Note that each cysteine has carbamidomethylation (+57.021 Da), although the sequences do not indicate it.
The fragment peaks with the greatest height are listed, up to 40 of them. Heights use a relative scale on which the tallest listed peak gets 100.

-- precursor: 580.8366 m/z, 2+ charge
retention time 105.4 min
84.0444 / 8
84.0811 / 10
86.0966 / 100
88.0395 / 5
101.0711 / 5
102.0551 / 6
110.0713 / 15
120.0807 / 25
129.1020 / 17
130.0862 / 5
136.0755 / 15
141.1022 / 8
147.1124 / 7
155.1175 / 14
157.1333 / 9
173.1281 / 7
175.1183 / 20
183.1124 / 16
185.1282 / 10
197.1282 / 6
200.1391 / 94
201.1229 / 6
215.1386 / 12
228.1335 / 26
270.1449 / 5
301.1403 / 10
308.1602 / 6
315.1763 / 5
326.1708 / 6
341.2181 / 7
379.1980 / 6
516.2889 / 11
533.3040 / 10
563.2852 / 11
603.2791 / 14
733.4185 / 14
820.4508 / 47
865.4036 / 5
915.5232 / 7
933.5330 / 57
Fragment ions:
| m/z | ion |
|---|---|
| 175.12 | y1+ |
| 533.30 | y5+ |
| 733.42 | y7+ |
| 820.45 | y8+ |
| 933.53 | y9+ |
| 228.13 | b2+ |
| 341.22 | b3+ |
| 915.52 | y9-H2O+ |
| 200.14 | a2+ |
| 173.13 | int. LS-CO |
| 183.11 | int. LS-H2O |
| 201.12 | int. LS |
| 86.10 | immonium L/I |
Possible sequences: {"NILSSISTGIR": "99%"}
Molecular formula: C49H89N15O17 | Calculated monoisotopic mass: 1159.6561 Da | Mass error: +2.2 ppm | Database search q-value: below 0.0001 | Protein match: RPN13_C domain-containing protein (A0A5K4FC42) | Position in protein: 242-252 | Species: Schistosoma mansoni

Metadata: Species of origin: Schistosoma mansoni. The study maps the proteins of the esophagus and gut of adult Schistosoma mansoni to find vaccine candidates targeted by protective immunity. Dissected esophageal fragments and male heads were compared by shotgun proteomics with the posterior third of the male body, used as a reference proteome for relative quantification. The sample: material: male head; time: adult, 45 days after mouse infection; sex: male. Protease for the digest: trypsin.